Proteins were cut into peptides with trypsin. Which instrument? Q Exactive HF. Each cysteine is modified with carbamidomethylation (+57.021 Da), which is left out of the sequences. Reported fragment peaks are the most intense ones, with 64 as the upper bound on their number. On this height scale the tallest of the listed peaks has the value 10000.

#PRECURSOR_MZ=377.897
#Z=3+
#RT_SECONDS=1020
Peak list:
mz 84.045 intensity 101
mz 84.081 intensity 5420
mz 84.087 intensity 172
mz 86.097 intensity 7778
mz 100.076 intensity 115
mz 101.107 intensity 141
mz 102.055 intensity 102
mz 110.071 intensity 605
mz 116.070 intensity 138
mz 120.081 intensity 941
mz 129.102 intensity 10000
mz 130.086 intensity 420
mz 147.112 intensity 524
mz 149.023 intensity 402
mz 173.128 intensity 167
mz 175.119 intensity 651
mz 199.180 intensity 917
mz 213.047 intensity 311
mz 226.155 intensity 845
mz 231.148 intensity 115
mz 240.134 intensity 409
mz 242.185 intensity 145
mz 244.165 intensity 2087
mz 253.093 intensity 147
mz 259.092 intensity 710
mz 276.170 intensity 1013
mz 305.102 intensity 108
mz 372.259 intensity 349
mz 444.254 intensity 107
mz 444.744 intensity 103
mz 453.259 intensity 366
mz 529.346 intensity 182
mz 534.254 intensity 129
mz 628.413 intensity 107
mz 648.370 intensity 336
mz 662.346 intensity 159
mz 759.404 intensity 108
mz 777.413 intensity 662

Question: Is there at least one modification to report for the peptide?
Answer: No, none to report.

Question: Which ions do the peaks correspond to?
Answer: {"129.102": "y1-H2O", "86.097": "imm. L/I", "84.081": "imm. K-NH3", "244.165": "y2", "120.081": "imm. F", "199.180": "a2", "226.155": "y2-H2O", "777.413": "y6", "147.112": "y1", "130.086": "y1-NH3", "453.259": "y7++", "372.259": "y3", "648.370": "y5", "101.107": "imm. K", "534.254": "internal KEEF", "759.404": "y6-H2O", "444.254": "y7-H2O++", "444.744": "y7-NH3++", "102.055": "imm. E", "84.045": "imm. E-H2O"}

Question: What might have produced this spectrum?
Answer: LIKEEFKPK (firm)

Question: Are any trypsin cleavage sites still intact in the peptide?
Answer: 1 altogether: after K3.

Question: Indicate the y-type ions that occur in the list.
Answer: y1, y2, y3, y5, y6 and y7.